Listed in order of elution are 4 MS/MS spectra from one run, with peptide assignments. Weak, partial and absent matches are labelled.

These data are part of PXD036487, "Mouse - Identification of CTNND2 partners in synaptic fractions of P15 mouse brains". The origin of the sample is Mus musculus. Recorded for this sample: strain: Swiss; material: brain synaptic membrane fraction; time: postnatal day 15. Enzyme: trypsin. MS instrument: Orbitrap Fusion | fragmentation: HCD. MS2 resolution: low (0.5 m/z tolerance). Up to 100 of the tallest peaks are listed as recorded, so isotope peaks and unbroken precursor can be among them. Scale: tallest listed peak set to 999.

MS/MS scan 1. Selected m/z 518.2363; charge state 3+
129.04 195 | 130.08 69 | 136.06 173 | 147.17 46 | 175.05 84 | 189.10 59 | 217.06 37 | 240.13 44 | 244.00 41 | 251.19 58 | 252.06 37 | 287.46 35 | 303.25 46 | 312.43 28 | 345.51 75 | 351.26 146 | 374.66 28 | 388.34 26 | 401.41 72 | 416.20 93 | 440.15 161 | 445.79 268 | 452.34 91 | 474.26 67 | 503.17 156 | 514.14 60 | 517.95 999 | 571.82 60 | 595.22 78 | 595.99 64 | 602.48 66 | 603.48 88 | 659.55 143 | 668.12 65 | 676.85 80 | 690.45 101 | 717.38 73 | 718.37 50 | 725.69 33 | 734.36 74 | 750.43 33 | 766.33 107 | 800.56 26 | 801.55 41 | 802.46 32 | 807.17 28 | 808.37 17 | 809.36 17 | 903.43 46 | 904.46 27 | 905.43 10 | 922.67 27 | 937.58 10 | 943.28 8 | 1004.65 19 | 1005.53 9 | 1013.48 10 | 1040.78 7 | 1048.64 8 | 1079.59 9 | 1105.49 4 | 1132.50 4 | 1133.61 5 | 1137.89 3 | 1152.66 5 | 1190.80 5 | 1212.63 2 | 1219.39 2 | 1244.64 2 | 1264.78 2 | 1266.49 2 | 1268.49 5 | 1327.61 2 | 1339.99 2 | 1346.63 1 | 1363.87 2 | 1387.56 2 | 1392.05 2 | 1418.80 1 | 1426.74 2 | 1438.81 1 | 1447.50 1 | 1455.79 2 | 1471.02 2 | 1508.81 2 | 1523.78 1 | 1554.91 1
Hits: unidentified

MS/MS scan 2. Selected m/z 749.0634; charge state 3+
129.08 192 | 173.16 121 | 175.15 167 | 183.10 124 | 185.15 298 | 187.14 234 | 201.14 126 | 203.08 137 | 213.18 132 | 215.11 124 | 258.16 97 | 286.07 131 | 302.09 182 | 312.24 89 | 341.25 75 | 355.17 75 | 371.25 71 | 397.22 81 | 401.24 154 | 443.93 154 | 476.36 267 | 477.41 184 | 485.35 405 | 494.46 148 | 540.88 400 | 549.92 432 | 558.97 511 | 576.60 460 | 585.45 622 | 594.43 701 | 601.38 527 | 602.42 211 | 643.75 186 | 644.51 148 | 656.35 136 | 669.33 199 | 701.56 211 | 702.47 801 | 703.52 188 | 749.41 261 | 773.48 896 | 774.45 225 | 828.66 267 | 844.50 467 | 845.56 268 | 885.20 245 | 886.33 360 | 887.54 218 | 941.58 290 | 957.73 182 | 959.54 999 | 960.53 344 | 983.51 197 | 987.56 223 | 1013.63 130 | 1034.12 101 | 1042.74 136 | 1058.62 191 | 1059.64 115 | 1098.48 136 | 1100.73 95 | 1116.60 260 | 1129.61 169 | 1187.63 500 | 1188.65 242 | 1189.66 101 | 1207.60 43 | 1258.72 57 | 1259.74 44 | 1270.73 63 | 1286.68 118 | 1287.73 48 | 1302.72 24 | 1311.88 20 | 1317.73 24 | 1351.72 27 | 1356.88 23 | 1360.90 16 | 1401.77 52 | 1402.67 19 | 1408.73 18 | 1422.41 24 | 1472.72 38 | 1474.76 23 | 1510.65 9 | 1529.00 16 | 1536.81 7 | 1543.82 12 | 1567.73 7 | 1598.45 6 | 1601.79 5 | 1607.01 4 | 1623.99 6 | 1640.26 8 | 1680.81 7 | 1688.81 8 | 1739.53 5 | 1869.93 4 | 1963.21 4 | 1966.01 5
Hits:
1. KEWLVGMLGAESTKLNNQAR (30%)
What each peak is:
| m/z | ion |
|---|---|
| 601.38 | y(17)³⁺ |
| 844.50 | b(7) |
| 845.56 | b(7) iso1 |
| 701.56 | y(13)²⁺ |
| 957.73 | b(8) |
| 175.15 | y(1) |
| 656.35 | b(5) |
| 1013.63 | y(9)-H2O |
| 258.16 | b(2) |
| 1270.73 | y(12)-H2O |
| 1401.77 | y(13) |
| 1688.81 | y(16) |

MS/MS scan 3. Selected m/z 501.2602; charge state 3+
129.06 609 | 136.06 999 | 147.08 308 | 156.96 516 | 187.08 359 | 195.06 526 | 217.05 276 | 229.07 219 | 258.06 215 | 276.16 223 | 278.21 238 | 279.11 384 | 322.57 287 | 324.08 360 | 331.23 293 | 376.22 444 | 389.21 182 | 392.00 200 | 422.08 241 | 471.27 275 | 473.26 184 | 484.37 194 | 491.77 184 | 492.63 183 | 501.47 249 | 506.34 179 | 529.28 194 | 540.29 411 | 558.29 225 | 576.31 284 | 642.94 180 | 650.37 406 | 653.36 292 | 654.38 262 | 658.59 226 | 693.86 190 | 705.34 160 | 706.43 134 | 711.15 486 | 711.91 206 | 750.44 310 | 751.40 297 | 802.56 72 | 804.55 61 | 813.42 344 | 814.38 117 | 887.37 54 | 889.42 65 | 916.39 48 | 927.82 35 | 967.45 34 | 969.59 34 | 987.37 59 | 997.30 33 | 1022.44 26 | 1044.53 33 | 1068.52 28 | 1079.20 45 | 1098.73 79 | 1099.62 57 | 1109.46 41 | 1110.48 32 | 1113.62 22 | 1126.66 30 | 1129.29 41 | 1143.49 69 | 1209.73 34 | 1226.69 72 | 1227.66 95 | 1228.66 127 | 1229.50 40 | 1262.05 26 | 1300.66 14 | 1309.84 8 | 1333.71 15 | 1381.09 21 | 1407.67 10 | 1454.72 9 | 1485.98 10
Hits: unknown

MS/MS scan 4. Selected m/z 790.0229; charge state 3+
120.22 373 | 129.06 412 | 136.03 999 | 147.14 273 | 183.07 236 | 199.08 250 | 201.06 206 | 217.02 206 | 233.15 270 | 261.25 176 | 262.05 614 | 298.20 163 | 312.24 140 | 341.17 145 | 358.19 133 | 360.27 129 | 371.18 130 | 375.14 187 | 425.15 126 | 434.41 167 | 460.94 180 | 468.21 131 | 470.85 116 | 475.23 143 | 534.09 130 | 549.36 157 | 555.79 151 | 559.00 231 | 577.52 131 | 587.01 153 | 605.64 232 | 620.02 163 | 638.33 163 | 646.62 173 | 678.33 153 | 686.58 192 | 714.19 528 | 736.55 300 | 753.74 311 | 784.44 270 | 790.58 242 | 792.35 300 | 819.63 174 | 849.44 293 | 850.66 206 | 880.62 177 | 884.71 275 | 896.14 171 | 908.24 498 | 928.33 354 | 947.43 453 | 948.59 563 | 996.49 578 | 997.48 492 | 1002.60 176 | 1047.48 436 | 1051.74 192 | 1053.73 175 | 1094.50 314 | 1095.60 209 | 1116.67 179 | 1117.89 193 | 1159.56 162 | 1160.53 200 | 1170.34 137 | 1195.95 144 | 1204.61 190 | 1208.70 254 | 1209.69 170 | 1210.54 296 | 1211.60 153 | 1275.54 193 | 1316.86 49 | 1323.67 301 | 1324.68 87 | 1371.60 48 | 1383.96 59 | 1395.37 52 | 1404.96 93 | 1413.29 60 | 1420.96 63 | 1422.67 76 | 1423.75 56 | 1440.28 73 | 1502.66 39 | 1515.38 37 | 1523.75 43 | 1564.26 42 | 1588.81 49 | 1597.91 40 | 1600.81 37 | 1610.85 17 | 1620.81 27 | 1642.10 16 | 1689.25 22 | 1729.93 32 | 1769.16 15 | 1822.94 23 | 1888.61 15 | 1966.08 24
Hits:
1. KPGADLSDYFNYGFNEDTWK as its M+1 isotope (90%)
PTMs: none
Formula: C109H147N25O35
Calculated monoisotopic mass: 2366.0491 Da
Residues the ladder does not order: K1-D8, G13-F14, T18-W19
What each peak is:
| m/z | ion |
|---|---|
| 136.03 | imm Y |
| 996.49 | y(8) |
| 947.43 | b(9) |
| 129.06 | y(1)-H2O |
| 120.22 | imm F |
| 1094.50 | b(10) |
| 792.35 | y(6) |
| 147.14 | y(1) |
| 784.44 | b(8) |
| 1208.70 | b(11) |
| 1095.60 | b(10) iso1 |
| 686.58 | b(12)²⁺ |
| 1209.69 | b(11) iso1 |
| 434.41 | y(3) |
| 1159.56 | y(9) |
| 549.36 | y(4) |
| 678.33 | y(5) |
| 1371.60 | b(12) |